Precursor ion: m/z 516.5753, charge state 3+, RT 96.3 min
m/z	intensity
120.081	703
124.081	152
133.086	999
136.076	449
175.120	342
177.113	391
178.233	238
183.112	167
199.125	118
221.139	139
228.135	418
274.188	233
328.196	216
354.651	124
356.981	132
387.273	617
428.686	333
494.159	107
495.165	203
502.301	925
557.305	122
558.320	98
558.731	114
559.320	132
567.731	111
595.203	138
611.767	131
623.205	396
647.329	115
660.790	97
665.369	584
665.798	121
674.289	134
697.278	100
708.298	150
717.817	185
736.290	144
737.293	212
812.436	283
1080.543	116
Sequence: INVNEIFYDLVR with an iron(III) ion in place of three protons (+52.911 Da); the site is not settled
ID confidence: 90%
Neutral mass: 1546.704 Da
Ion assignments:
120.081 immonium F
136.076 immonium Y
175.120 y1
228.135 b2
274.188 y2
387.273 y3
502.301 y4
595.203 a5
623.205 b5
660.790 y10^2
665.369 y5
717.817 y11^2
736.290 b6
812.436 y6

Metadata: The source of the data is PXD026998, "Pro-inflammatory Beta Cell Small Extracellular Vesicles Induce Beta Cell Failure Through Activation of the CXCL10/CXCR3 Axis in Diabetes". Source species: Mus musculus. Conditions of this sample: strain: MIN6; material: small extracellular vesicles from beta cells. Cleaved with trypsin. How were the spectra acquired? On Orbitrap Fusion Lumos, using HCD.